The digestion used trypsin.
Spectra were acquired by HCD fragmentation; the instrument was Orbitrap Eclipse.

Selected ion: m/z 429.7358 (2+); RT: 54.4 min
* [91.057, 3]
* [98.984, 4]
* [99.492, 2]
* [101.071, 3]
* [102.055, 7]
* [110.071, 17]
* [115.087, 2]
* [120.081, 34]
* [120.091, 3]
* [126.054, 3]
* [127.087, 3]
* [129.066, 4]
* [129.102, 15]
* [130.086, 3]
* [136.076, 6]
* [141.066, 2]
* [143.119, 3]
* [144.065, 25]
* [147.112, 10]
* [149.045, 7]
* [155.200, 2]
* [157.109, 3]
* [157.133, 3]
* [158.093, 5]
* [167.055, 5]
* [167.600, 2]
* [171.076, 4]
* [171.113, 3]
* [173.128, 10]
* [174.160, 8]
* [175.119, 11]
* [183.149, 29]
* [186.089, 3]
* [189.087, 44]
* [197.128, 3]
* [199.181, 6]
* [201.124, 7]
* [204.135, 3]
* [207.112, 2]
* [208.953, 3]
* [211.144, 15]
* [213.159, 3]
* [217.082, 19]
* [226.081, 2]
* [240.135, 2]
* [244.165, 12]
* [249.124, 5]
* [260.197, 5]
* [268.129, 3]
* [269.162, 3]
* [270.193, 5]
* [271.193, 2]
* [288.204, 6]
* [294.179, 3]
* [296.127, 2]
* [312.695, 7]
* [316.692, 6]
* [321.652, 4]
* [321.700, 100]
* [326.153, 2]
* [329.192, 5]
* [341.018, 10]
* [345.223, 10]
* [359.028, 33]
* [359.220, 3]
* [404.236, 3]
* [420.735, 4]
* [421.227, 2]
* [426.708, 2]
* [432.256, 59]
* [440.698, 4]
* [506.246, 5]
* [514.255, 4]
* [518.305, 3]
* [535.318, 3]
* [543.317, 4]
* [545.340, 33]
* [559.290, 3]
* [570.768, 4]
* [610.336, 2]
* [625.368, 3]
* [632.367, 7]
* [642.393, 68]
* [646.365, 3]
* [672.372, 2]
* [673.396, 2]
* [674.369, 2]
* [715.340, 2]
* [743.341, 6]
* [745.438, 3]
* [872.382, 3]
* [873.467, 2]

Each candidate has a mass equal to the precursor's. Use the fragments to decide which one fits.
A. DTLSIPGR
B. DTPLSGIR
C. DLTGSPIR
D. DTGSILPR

B = DTPLSGIR.

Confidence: 0.99
Matched peaks: 143.119 -> int. GI-CO, 157.109 -> y1-H2O, 158.093 -> y1-NH3, 171.113 -> int. GI, 173.128 -> int. LS-CO, 175.119 -> y1, 183.149 -> int. PL-CO, 189.087 -> a2, 201.124 -> int. LS, 211.144 -> int. PL, 217.082 -> b2, 270.193 -> y2-H2O, 288.204 -> y2, 296.127 -> b3-H2O, 312.695 -> y6-H2O++, 321.700 -> y6++, 345.223 -> y3, 420.735 -> prec-H2O++, 421.227 -> prec-NH3++, 432.256 -> y4, 514.255 -> b5, 545.340 -> y5, 625.368 -> y6-NH3, 642.393 -> y6